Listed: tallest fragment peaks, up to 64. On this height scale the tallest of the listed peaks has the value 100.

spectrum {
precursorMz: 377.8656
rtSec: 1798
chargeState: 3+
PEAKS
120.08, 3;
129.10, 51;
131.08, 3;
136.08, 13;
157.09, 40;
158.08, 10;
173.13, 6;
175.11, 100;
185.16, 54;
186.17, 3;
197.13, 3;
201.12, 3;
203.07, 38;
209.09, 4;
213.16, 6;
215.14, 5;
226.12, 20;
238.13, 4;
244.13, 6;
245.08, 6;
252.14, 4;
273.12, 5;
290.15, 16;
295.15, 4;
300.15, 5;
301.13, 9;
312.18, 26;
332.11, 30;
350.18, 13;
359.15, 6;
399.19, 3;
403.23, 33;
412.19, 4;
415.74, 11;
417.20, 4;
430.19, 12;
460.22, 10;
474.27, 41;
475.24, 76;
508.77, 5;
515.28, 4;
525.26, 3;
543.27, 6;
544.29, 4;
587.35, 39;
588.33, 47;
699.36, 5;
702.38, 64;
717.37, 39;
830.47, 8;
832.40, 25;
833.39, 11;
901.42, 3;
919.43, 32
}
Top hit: VISDEIYHR
Estimated confidence: very strong
Elemental formula: C50H78N14O16
Calculated mass: 1130.5720 Da
Mass error: +2.6 ppm
Share of listed intensity explained: 39%
Backbone bonds with an ion: 6 of 8
Residues the ladder does not order: V1-I2, H8-R9
Matched peaks: {"136.08": "imm. Y", "185.16": "a2", "213.16": "b2", "238.13": "y3^2", "295.15": "y2-17", "312.18": "y2", "332.11": "int(SDE)", "350.18": "y5-18^2", "460.22": "y7^2", "475.24": "y3", "588.33": "y4", "699.36": "y5-18", "717.37": "y5", "832.40": "y6", "901.42": "y7-18", "919.43": "y7"}

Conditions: The sample was obtained from Brucella abortus. Brucella abortus was exposed for 3 h to seven single stresses (serum, nutrient starvation, acid/heat/salt/osmotic, peroxide/nitric oxide, oxygen deficiency, iron limitation, polymyxin B) and a combined multi-stress, then compared with a control grown in tryptic soy broth. Label-free proteomics quantified the proteome changes, with two biological and two technical replicates per condition. Sample details: strain: 104-M; material: cells. Protease used: trypsin. Instrument | Q Exactive.